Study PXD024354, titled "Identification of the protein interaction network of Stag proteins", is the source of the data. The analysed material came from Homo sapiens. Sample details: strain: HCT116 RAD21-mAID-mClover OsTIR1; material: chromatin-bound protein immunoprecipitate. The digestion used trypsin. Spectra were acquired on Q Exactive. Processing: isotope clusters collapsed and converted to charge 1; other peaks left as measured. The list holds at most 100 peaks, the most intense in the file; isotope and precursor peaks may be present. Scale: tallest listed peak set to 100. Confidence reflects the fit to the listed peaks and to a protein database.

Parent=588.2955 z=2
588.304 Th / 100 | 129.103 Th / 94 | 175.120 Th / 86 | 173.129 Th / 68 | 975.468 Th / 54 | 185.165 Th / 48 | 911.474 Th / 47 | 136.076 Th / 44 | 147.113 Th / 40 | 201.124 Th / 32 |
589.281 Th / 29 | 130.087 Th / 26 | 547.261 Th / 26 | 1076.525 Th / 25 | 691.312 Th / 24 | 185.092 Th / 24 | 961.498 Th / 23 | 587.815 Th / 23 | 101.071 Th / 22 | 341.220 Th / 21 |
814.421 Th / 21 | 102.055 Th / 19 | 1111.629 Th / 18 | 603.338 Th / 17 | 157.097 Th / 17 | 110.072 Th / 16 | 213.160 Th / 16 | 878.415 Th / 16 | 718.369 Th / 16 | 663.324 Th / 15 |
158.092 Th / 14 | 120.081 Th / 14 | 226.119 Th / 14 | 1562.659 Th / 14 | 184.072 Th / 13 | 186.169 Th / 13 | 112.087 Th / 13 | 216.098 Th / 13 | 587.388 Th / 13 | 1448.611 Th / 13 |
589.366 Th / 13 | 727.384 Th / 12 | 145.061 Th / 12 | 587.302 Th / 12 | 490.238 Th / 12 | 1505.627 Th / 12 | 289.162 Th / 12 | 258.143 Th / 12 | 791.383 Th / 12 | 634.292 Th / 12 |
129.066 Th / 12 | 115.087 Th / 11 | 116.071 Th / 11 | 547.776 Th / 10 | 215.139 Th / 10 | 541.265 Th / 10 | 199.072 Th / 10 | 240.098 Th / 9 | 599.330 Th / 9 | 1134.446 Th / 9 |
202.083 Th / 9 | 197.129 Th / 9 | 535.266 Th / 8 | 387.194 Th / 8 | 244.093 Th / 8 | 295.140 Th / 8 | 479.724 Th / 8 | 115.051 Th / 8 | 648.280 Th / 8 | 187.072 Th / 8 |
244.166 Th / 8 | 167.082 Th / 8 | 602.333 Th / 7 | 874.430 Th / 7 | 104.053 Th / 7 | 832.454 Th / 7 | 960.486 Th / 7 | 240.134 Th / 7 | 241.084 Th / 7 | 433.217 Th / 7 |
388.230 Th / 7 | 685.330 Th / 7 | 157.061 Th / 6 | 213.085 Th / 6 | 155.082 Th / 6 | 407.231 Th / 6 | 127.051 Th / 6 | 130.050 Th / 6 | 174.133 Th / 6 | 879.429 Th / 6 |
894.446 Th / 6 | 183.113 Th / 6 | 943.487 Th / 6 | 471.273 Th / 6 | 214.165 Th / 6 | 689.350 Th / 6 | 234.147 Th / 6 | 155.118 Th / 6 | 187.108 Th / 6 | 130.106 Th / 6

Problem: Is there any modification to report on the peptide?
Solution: Yes. Mods: oxidation on M7.

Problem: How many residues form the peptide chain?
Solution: The peptide is 10 residues long.

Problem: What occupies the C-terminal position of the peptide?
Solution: The residue is arginine (R).

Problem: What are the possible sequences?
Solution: SLPSQQM(ox)VNR - 99%

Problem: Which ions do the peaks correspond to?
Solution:
175.120	y1
289.162	y2
388.230	y3
535.266	y4
663.324	y5
791.383	y6
878.415	y7
975.468	y8
201.124	b2
158.092	y1-NH3
599.330	y5-CH4SO
727.384	y6-CH4SO
814.421	y7-CH4SO
911.474	y8-CH4SO
479.724	y8-NH3++
183.113	b2-H2O
173.129	a2
101.071	Imm-Q
104.053	Imm-M
112.087	Imm-R-NH3
174.133	a2 isotope

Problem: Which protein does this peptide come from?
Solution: Activity-dependent neuroprotector homeobox protein (ADNP, Q9H2P0), residues 297 to 306.

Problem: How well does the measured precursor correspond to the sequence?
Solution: m/z (calc) = 588.2955; error = 0.0 ppm.

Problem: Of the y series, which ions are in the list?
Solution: y1, y2, y3, y4, y5, y6, y7 and y8.

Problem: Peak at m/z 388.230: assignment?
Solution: Peak m/z 388.230 -> y3: the last 3 residues (VNR), charge 1+.